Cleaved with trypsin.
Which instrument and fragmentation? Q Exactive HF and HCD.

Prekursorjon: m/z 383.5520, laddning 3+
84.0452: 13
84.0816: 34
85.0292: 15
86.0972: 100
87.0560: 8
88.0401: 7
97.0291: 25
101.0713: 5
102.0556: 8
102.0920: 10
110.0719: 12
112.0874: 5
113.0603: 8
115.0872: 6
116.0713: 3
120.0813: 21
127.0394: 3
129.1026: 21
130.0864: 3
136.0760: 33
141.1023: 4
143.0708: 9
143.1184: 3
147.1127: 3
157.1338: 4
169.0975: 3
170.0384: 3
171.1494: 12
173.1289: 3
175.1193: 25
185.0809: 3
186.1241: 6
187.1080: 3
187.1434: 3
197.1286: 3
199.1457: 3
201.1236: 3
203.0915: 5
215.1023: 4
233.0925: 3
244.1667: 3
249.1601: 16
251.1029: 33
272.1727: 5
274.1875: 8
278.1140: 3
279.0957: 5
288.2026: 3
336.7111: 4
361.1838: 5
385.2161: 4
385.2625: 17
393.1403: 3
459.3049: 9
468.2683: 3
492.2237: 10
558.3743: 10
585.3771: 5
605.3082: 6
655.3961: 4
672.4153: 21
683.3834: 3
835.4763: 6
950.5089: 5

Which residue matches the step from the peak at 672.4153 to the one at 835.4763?
The gap amounts to 163.0610; the matching residue is tyrosine (Y) at residue mass 163.0633.

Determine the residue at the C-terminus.
That is arginine (R).

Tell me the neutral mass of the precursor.
Take the m/z, subtract 1.00728, multiply what remains by 3, and you get 1147.634 Da.

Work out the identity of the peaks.
y(1) at 175.1193, y(2) at 274.1875, y(3) at 459.3049, y(4) at 558.3743, y(5) at 672.4153, y(5)++ at 336.7111, y(6) at 835.4763, y(7) at 950.5089, b(2) at 199.1457, y(5)-NH3 at 655.3961, a(2) at 171.1494, internal DYN at 393.1403, immonium N at 87.0560, immonium D at 88.0401, immonium R-NH3 at 112.0874, immonium Y at 136.0760

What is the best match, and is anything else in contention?
VVDYNVK(cam)VR
Est. probability: 90%

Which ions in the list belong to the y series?
y1, y2, y3, y4, y5, y6 and y7.